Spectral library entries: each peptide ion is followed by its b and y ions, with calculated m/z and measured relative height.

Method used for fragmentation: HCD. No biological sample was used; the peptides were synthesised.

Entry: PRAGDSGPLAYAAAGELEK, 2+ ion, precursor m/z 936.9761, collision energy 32
147.11 381 "y1"
276.16 345 "y2"
389.24 449 "y3"
461.74 251 "b10^2"
497.25 999 "b5"
543.27 344 "b11^2"
575.30 425 "y5"
578.79 425 "b12^2"
614.31 461 "b13^2"
641.30 122 "b7"
646.34 291 "y6"
649.83 146 "b14^2"
678.34 142 "b15^2"
717.38 248 "y7"
742.86 153 "b16^2"
788.41 183 "y8"
851.44 245 "b9"
863.92 121 "b18^2"
922.47 570 "b10"
951.48 249 "y9"
1085.54 333 "b11"
1156.57 413 "b12"
1227.61 282 "b13"
1298.65 258 "b14"
1355.67 109 "b15"
1376.71 137 "y14"
1484.71 647 "b16"
1726.84 160 "b18"

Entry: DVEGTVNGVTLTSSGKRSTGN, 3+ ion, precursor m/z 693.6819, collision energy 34
133.06 512 "y1"
190.08 32 "y2"
215.10 999 "b2"
344.15 179 "b3"
401.17 41 "b4"
447.23 57 "y9^2"
497.75 86 "y10^2"
502.21 45 "b5"
534.26 131 "y5"
554.29 144 "y11^2"
604.82 395 "y12^2"
654.35 273 "y13^2"
662.36 130 "y6"
682.86 405 "y14^2"
739.88 609 "y15^2"
789.42 323 "y16^2"
806.41 220 "y8"
839.94 103 "y17^2"
868.45 313 "y18^2"
893.44 350 "y9"
932.97 234 "y19^2"
994.49 441 "y10"
1107.58 192 "y11"
1208.62 482 "y12"
1364.71 53 "y14"

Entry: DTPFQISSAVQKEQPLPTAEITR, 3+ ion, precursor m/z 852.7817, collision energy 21
175.12 14 "y1"
217.08 89 "b2"
276.17 9 "y2"
314.13 37 "b3"
389.25 11 "y3"
394.22 180 "y7^2"
450.76 10 "y8^2"
461.20 52 "b4"
499.29 405 "y9^2"
518.29 18 "y4"
563.32 60 "y10^2"
589.26 139 "b5"
651.84 8 "b12^2"
690.38 22 "y6"
691.89 144 "y12^2"
702.35 265 "b6"
716.36 133 "b13^2"
755.91 162 "y13^2"
780.39 774 "b14^2"
787.43 999 "y7"
789.38 65 "b7"
805.45 162 "y14^2"
828.92 99 "b15^2"
840.97 134 "y15^2"
884.48 236 "y16^2"
885.46 345 "b16^2"
900.51 63 "y8"
928.00 886 "y17^2"
947.45 50 "b9"
984.54 461 "y18^2"
997.57 994 "y9"
1046.52 59 "b10"
1048.57 212 "y19^2"
1122.11 79 "y20^2"
1125.63 69 "y10"
1170.63 235 "y21^2"
1174.57 43 "b11"
1254.67 25 "y11"
1302.67 11 "b12"
1431.71 41 "b13"
1559.77 122 "b14"
1769.91 14 "b16"

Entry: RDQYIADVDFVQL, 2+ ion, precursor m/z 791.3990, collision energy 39
132.10 74 "y1"
260.16 83 "y2"
272.14 77 "b2"
359.23 8 "y3"
374.19 15 "b6^2"
400.19 47 "b3"
431.71 10 "b7^2"
563.26 138 "b4"
676.34 143 "b5"
720.39 8 "y6"
747.38 109 "b6"
862.41 524 "b7"
961.47 42 "b8"
1076.50 999 "b9"
1223.57 160 "b10"
1322.64 26 "b11"